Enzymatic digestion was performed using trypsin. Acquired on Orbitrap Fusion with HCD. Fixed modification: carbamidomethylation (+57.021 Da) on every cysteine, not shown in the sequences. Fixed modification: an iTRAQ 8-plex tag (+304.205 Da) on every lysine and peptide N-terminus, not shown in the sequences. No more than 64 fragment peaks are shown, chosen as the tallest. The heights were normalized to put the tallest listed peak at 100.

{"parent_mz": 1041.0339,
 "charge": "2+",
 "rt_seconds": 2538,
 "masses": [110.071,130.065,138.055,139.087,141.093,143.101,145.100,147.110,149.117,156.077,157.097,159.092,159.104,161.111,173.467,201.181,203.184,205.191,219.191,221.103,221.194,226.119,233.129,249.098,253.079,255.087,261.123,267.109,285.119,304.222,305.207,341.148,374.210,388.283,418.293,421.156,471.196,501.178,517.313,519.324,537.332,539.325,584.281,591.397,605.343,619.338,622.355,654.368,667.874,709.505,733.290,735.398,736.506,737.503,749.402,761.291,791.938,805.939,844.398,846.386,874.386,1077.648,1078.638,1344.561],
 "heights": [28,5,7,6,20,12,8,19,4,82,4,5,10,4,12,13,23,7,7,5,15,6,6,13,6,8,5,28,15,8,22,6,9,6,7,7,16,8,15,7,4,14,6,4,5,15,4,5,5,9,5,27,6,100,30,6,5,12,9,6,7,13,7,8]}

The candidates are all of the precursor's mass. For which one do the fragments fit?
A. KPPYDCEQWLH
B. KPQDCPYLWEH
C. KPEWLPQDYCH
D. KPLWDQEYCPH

B fits best. Match counts for b and y ions: 3 for A, 12 for B, 3 for C and 3 for D.

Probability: 0.99
Annotated peaks: immonium H 110.071, y1 156.077, immonium W 159.092, internal-PQ 226.119, internal-PY-CO 233.129, internal-PY 261.123, y2-H2O 267.109, y2 285.119, y3 471.196, internal-PQDC 501.178, y4 584.281, b5++ 619.338, b6++ 667.874, a1 709.505, b1 737.503, b7++ 749.402, internal-PQDCPY 761.291, b8++ 805.939, y6 844.398, b4 1077.648, y10 1344.561